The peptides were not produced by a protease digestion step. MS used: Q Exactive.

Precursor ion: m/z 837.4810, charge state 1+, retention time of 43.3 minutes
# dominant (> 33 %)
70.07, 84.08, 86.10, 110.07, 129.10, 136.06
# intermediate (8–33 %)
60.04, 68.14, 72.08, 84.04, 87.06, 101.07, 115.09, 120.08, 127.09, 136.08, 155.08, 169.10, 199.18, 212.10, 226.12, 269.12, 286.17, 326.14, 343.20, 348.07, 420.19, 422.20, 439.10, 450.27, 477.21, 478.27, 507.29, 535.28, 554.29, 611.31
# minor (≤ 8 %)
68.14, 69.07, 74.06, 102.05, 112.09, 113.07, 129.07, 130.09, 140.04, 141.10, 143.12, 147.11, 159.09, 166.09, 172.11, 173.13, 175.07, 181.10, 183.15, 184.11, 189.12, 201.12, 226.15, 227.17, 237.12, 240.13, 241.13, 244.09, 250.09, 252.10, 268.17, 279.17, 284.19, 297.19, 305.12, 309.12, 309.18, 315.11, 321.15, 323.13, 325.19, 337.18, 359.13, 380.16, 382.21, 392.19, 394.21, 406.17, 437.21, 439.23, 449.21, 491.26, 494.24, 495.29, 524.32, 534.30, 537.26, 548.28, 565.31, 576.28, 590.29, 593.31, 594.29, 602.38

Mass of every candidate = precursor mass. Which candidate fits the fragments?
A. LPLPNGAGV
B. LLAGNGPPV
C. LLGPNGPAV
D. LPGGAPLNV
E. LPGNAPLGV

Answer: C (LLGPNGPAV). b and y ions matched in the spectrum: 0 for A, 2 for B, 8 for C, 2 for D and 2 for E.

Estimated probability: 0.99
Fragment annotation:
mz,ion
70.07,imm(P)
72.08,imm(V)
86.10,imm(L/I)
87.06,imm(N)
189.12,y2
199.18,a2
226.12,int GPA
227.17,b2
268.17,y3-H2O
269.12,int GPN
284.19,b3
286.17,y3
325.19,y4-H2O
326.14,int GPNG
343.20,y4
382.21,int LGPN
437.21,int PNGPA
478.27,b5-NH3
495.29,b5
534.30,b6-H2O
535.28,b6-NH3
537.26,y6-NH3
554.29,y6
594.29,y7-NH3
611.31,y7